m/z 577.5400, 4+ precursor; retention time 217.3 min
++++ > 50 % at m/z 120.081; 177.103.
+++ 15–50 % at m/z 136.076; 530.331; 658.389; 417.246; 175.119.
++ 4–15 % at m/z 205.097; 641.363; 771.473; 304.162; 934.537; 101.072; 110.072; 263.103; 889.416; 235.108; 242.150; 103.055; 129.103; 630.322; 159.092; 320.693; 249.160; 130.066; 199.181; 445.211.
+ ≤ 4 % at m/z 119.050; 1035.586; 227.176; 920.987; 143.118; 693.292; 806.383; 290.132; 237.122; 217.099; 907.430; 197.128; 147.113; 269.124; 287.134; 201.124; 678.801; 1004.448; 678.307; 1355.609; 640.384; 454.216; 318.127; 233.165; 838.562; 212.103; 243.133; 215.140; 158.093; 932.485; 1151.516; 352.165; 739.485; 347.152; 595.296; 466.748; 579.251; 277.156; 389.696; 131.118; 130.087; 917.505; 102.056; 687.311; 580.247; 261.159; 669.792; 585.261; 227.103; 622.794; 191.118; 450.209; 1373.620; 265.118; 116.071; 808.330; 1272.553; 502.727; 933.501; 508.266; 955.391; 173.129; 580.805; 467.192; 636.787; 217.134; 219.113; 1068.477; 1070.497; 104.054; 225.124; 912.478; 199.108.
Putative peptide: GFFDPNTHENLTYLQLLER (0.70); alternatively GFFDPNTHENLTYLQLLQ(+0.98)R (0.20)
Precursor neutral mass: 2306.131 Da
Fragment assignments for the leading candidate: 175.12: y1; 304.16: y2; 417.25: y3; 530.33: y4; 658.39: y5; 771.47: y6; 934.54: y7; 1035.59: y8; 920.99: y15²⁺; 205.10: b2; 352.17: b3; 467.19: b4; 580.25: b10²⁺; 636.79: b11²⁺; 1373.62: b12; 687.31: b12²⁺; 889.42: b15²⁺; 158.09: y1-NH3; 287.13: y2-NH3; 640.38: y5-H2O; 641.36: y5-NH3; 320.69: y5-H2O²⁺; 917.51: y7-NH3; 912.48: y15-NH3²⁺; 1355.61: b12-H2O; 678.31: b12-H2O²⁺; 678.80: b12-NH3²⁺; 177.10: a2; 197.13: int LT-H2O; 199.18: int LL-CO; 212.10: int PN; 215.14: int LT; 225.12: int LE-H2O; 227.18: int LL; 235.11: int FD-CO; 237.12: int TY-CO; 242.15: int LQ; 243.13: int LE; 249.16: int YL-CO; 263.10: int FD; 265.12: int TY; 277.16: int YL; 450.21: int PNTH; 579.25: int PNTHE; 693.29: int PNTHEN; 101.07: imm Q; 102.06: imm E; 110.07: imm H; 120.08: imm F; 136.08: imm Y

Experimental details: The specimen is from Homo sapiens. The sample: material: cells; extract: HLA class I bound peptides (immunoprecipitation); fraction: SCX fraction 3. Peptide fragmentation: HCD.